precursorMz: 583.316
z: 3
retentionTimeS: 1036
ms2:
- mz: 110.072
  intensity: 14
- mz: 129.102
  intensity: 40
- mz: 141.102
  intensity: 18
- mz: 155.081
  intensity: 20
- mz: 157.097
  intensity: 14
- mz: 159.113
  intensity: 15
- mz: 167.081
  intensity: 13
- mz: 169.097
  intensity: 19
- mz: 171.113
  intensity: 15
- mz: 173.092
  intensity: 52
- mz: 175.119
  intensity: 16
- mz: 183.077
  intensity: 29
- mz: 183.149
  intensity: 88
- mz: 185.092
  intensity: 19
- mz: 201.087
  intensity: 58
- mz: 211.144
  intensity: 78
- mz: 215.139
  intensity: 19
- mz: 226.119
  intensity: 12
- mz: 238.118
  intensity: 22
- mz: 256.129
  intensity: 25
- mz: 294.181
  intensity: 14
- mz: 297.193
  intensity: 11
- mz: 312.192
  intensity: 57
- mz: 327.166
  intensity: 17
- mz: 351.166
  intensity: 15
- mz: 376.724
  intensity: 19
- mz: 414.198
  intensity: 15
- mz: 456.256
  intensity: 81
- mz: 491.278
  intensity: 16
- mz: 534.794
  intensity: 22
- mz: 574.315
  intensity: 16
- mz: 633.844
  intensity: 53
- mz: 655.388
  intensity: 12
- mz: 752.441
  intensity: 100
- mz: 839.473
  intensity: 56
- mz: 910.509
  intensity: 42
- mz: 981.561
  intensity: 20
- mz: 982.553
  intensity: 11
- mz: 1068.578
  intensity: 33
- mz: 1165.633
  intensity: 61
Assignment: EAAPLTPSAASPAKPSPR (0.99)
Mods: none; Calculated monoisotopic mass: 1746.9264 Da; Intensity explained: 88%; Bonds covered: 11 of 17; Neutral mass: 1746.926 Da; Order not fixed by the main ion series: E1-A2, A3-L5, A13-K14, P15-P17
Interpreted peaks: 141.102 int(AP-CO) | 157.097 int(PS-CO) | 167.081 int(PS-H2O) | 169.097 int(AP) | 173.092 a2 | 175.119 y1 | 183.077 b2-H2O | 183.149 int(PL-CO) | 185.092 int(PS) | 201.087 b2 | 211.144 int(PL) | 215.139 int(LT) | 238.118 int(PSA-H2O) | 256.129 int(PSA) | 294.181 int(PLT-H2O) | 297.193 int(PAK) | 312.192 int(PLT) | 327.166 int(PSAA) | 351.166 b4-H2O | 376.724 y7 2+ | 414.198 int(PSAAS) | 456.256 y4 | 491.278 y10 2+ | 534.794 y11 2+ | 574.315 y12-H2O 2+ | 633.844 y13 2+ | 655.388 y6 | 752.441 y7 | 839.473 y8 | 910.509 y9 | 1068.578 y11 | 1165.633 y12

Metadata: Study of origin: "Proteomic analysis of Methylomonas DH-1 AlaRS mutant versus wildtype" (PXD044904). This sample is of Methylomonas sp. origin. Sample conditions: strain: DH-1; material: cells; medium: nitrate mineral salts medium with 20% methane. Protein cleavage by trypsin. Spectra were recorded on Q Exactive Plus using HCD fragmentation.